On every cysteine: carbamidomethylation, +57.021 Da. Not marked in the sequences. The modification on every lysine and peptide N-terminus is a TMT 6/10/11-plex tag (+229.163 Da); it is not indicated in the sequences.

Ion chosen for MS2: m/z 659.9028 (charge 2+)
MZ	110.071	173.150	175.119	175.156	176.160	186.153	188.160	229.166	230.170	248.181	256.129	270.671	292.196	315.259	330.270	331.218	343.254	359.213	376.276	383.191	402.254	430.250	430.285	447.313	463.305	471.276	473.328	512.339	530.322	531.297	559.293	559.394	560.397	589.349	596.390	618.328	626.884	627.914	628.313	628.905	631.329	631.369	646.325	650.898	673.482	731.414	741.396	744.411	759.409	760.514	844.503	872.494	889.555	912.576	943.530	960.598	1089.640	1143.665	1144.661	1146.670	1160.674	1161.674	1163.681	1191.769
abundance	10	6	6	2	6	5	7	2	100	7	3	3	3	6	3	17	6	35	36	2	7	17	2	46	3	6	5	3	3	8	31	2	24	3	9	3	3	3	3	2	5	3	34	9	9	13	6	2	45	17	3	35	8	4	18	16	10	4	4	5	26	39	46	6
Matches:
  EAESLIAK (confidence 99%)
Modified residues: only the fixed ones; Chemical formula: C53[13C]8H105N11[15N]2O18; Calculated monoisotopic mass: 1317.7910 Da; From protein: T-complex protein 1 subunit beta (Cct2, Q5XIM9); Position in protein: 112-119; Order not fixed by the main ion series: none
Identified fragments:
| m/z | ion |
|---|---|
| 230.17 | cleaved tag |
| 331.22 | a1 |
| 359.21 | b1 |
| 376.28 | y1 |
| 402.25 | a2 |
| 430.25 | b2 |
| 430.29 | y2-NH3 |
| 447.31 | y2 |
| 531.30 | a3 |
| 559.29 | b3 |
| 560.40 | y3 |
| 618.33 | a4 |
| 628.31 | b4-H2O |
| 646.33 | b4 |
| 650.90 | precursor-H2O²⁺ |
| 673.48 | y4 |
| 731.41 | a5 |
| 741.40 | b5-H2O |
| 759.41 | b5 |
| 760.51 | y5 |
| 844.50 | a6 |
| 872.49 | b6 |
| 889.56 | y6 |
| 943.53 | b7 |
| 960.60 | y7 |

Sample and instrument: The origin of the sample is Rattus norvegicus. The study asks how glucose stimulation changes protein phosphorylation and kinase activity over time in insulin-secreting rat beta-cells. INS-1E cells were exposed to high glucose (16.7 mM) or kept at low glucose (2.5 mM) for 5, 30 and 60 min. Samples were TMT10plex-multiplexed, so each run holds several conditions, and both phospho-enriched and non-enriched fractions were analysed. The sample: strain: INS-1E; material: cell lysate; medium: Krebs-Ringer bicarbonate HEPES buffer; multiplexed conditions: high glucose 16.7 mM and low glucose 2.5 mM at 5, 30 and 60 min. Protein digestion was performed with trypsin. The data come from LTQ Orbitrap Elite.